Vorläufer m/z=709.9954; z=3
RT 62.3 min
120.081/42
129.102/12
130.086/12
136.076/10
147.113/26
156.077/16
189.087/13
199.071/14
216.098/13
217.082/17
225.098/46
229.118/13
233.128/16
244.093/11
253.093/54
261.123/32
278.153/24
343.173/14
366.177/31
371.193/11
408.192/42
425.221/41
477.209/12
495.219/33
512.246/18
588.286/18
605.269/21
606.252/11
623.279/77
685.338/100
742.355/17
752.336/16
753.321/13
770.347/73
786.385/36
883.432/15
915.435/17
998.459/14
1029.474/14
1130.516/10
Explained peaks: y1 at 147.113 | y2 at 278.153 | y3 at 425.221 | y4 at 588.286 | y5 at 685.338 | y5^2 at 343.173 | y6 at 786.385 | y7 at 915.435 | y8 at 1029.474 | y9 at 1130.516 | b2 at 253.093 | b3 at 366.177 | b4 at 495.219 | b5 at 623.279 | b6 at 770.347 | b7 at 883.432 | b8 at 998.459 | y1-H2O at 129.102 | y1-NH3 at 130.086 | y2-NH3 at 261.123 | y3-NH3 at 408.192 | b4-H2O at 477.209 | b5-H2O at 605.269 | b5-NH3 at 606.252 | b6-H2O at 752.336 | b6-NH3 at 753.321 | a2 at 225.098 | a6 at 742.355 | internal DT-CO at 189.087 | internal DT-H2O at 199.071 | internal TN at 216.098 | internal DT at 217.082 | internal LD at 229.118 | internal NE at 244.093 | internal IEQ at 371.193 | F immonium at 120.081 | Y immonium at 136.076
Peptide candidates:
* N(deam)HIEQFLDTNETPYFMK (confident)
Mods: deamidation on N1
Mass error: +1.2 ppm
Intensity explained: 95%
Cleavages seen: 15 of 16
Residues whose order the peaks leave open: N1-H2

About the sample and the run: Sampled organism(s): Homo sapiens. Sample details: clinical group: histologically normal; time: adult; material: monocytes; extract: basic reversed-phase peptide fractionation; method: basic reversed-phase fractionation, LTQ Orbitrap Elite; fraction: 12. Fragmented by HCD.